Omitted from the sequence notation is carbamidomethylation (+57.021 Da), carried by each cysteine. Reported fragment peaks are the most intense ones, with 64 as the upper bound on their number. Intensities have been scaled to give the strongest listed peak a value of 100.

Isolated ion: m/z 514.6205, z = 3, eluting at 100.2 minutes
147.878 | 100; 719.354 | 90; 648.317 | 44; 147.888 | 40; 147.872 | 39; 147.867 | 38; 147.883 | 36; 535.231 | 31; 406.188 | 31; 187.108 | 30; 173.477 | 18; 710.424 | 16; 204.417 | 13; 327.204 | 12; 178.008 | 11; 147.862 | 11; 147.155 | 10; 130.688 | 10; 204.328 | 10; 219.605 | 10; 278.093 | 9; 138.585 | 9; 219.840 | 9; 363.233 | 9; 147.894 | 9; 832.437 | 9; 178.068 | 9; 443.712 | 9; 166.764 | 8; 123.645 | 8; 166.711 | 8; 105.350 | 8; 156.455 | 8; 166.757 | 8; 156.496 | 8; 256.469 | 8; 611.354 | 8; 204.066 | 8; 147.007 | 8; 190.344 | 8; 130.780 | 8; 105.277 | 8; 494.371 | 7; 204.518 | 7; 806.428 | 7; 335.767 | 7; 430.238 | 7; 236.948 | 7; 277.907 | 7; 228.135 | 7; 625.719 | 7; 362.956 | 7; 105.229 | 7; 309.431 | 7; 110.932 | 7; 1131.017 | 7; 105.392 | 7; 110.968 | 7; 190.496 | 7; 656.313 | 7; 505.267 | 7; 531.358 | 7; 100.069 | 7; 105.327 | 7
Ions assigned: {"406.19": "y3", "535.23": "y4", "648.32": "y5", "719.35": "y6", "832.44": "y7", "228.14": "b2", "327.20": "b3", "611.35": "b6", "710.42": "b7"}
Sequence: INVLGNVIALEACR
Posterior probability: 99%
Chemical formula: C66H116N20O20S; Theoretical neutral mass: 1540.8395 Da; Precursor mass error: +0.1 ppm; Share of listed intensity explained: 26%; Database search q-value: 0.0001; From protein: NAD-dependent epimerase/dehydratase family protein (DVU_0342, Q72F72); Residues: 87-100; Neutral mass: 1540.840 Da; Residues the ladder does not order: I1-N2, L4-N6, A12-R14

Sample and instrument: Source species: Nitratidesulfovibrio vulgaris str. Hildenborough. The sample: strain: Hildenborough DSM 644; material: whole cell pellet; treatment: no sulfamethoxazole; dose: 0 µM; medium: hydrogen, acetate, sulfate; time: day 31, late stationary phase; extract: tryptic digest of crude extract. The sample was digested using trypsin. The measurements used Orbitrap Fusion as the mass spectrometer and HCD for fragmentation.